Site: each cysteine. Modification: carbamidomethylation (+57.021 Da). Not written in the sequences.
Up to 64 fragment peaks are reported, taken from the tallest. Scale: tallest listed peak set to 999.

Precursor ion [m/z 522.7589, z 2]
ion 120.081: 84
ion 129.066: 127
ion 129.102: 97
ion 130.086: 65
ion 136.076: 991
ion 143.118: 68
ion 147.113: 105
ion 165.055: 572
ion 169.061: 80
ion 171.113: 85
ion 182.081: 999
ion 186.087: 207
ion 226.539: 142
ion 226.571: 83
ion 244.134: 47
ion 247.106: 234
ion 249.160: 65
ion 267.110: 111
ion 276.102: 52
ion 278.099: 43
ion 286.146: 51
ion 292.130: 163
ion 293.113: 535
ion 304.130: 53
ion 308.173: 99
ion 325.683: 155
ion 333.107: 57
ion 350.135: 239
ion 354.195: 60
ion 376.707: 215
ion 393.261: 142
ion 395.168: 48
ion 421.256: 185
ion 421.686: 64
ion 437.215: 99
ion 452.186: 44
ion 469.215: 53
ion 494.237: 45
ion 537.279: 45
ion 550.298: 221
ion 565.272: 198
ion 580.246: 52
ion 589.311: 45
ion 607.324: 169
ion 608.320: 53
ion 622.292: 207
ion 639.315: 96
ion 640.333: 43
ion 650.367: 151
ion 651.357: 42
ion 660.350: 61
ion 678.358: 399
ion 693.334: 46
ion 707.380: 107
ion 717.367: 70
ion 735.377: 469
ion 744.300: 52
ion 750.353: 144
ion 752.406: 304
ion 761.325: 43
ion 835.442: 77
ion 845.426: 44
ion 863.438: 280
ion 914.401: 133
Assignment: LGLHEGAGQY (confidence 0.99)
Modified residues: none
Intensity explained: 63%
Backbone bonds with an ion: 8 of 9
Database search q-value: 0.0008
Source protein: Iron-only hydrogenase system regulator (CBS1_09575, A0ABX5QU34)
Position in protein: 40-49
Taxon: Fervidobacterium changbaicum
Precursor neutral mass: 1043.503 Da
Termini: one end was not made by the enzyme
Marked peaks:
129.066 int. GA
136.076 imm(Y)
143.118 a2
171.113 b2
182.081 y1
186.087 int. GQ
267.110 int. HE
292.130 y2-H2O
293.113 y2-NH3
308.173 int. GLH
350.135 y3-NH3
393.261 a4
395.168 int. HEGA
421.256 b4
437.215 int. GLHE
550.298 b5
589.311 b6-H2O
607.324 b6
650.367 a7
660.350 b7-H2O
678.358 b7
707.380 a8
717.367 b8-H2O
735.377 b8
744.300 y7-NH3
761.325 y7
835.442 a9
845.426 b9-H2O
863.438 b9
914.401 y9-NH3

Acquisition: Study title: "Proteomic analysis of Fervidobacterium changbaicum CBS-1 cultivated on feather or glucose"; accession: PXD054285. Sample source (organism): Fervidobacterium changbaicum. Sample details: strain: CBS-1; genome: CP026721. The sample was digested using trypsin. Instrument for these spectra: Orbitrap Exploris 480.